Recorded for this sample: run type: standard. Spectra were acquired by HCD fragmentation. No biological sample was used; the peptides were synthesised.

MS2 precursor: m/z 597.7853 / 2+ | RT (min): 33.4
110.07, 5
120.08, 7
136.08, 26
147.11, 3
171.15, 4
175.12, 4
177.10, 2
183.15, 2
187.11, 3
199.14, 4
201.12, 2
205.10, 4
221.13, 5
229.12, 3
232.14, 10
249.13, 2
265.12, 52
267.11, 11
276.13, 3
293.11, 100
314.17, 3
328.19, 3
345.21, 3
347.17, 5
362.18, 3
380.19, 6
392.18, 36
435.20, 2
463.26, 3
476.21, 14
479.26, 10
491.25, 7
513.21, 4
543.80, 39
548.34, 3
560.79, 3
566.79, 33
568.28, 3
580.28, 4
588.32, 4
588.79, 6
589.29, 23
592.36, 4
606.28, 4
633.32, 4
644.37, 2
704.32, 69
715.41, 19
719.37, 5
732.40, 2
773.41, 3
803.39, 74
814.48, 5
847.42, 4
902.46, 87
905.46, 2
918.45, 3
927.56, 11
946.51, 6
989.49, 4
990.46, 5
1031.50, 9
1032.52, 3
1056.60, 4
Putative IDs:
1. YEVVDIEDGR (very high)
Calculated mass: 1193.5564 Da
Intensity explained: 68%
Measured neutral mass: 1193.556 Da
Fragment matches: 136.08 is immonium Y; 171.15 is int VV-CO; 175.12 is y1; 199.14 is int VV; 201.12 is int EV-CO; 229.12 is int EV; 232.14 is y2; 265.12 is a2; 293.11 is b2; 314.17 is int VVD; 328.19 is int EVV; 347.17 is y3; 392.18 is b3; 463.26 is a4; 476.21 is y4; 491.25 is b4; 589.29 is y5; 606.28 is b5; 704.32 is y6; 803.39 is y7; 902.46 is y8; 1031.50 is y9